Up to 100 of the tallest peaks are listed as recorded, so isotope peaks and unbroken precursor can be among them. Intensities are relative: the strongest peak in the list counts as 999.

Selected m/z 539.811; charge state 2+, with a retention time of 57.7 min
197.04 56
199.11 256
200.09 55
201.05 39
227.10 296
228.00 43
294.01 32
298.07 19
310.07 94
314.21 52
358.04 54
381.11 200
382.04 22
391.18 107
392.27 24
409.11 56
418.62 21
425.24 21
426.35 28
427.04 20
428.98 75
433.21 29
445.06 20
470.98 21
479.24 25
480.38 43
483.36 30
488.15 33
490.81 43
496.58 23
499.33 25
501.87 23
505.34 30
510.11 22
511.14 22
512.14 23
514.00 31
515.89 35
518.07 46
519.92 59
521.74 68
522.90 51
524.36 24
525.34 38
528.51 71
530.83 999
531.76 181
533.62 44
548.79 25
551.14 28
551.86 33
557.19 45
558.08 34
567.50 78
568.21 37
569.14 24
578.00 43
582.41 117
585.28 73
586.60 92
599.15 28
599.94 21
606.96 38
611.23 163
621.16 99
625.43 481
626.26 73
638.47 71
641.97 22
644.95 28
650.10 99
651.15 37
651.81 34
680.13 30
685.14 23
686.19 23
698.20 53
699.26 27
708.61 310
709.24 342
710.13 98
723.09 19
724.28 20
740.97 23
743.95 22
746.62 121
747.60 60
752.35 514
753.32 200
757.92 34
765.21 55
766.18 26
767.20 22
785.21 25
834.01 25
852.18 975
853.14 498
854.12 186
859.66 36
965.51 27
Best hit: LLSDLGVSFK
Match probability: 99%
Chemical formula: C50H83N11O15; Calculated mass: 1077.6070 Da; Share of listed intensity explained: 40%; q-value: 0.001; Residues the ladder does not order: L5-G6, F9-K10
Assigned peaks: 199.11: a2+, 227.10: b2+, 294.01: y2+, 381.11: y3+, 382.04: y3+ 13C, 428.98: b4+, 530.83: precursor-H2O++, 599.15: b6+, 650.10: y6+, 651.15: y6+ 13C, 680.13: b7-H2O+, 698.20: b7+, 699.26: b7+ 13C, 765.21: y7+, 766.18: y7+ 13C, 785.21: b8+, 852.18: y8+, 853.14: y8+ 13C

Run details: Protease: trypsin. Frag. method: CID. The fragment scans are low resolution (about ±0.5 m/z).